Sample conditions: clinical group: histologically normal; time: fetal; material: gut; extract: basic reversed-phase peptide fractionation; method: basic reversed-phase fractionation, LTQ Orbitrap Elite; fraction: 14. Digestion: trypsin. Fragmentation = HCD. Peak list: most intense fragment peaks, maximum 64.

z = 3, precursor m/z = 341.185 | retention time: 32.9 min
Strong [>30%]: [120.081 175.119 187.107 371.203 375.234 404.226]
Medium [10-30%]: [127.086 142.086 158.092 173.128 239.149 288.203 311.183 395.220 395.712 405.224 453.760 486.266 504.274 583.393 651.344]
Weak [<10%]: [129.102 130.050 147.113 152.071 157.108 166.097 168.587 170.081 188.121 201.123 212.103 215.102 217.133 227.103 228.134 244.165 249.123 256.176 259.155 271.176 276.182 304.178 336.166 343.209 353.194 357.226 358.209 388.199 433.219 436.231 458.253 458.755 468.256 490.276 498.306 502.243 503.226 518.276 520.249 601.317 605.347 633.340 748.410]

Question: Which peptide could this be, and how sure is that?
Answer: DVRFESIR (firm)

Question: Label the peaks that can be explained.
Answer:
Imm-F: 120.081
y(1)-H2O+: 157.108
y(1)-NH3+: 158.092
int SI-CO: 173.128
y(1)+: 175.119
a(2)+: 187.107
y(3)++: 188.121
int SI: 201.123
b(2)+: 215.102
int VR: 256.176
y(2)-NH3+: 271.176
int RF-CO: 276.182
y(2)+: 288.203
int RF: 304.178
a(3)+: 343.209
b(3)-H2O+: 353.194
y(3)-H2O+: 357.226
y(3)-NH3+: 358.209
b(3)+: 371.203
y(3)+: 375.234
y(6)-H2O++: 395.220
y(6)-NH3++: 395.712
y(6)++: 404.226
int RFE: 433.219
y(7)++: 453.760
y(4)-H2O+: 486.266
a(4)+: 490.276
y(4)+: 504.274
b(4)+: 518.276
int RFES: 520.249
y(5)-H2O+: 633.340
y(5)+: 651.344

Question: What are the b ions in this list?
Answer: b2, b3 and b4.

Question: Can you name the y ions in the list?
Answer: y1, y2, y3, y4, y5, y6 and y7.

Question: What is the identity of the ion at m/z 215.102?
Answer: The peak at m/z 215.102 comes from b(2)+, that is, the first 2 residues (DV), charge 1+.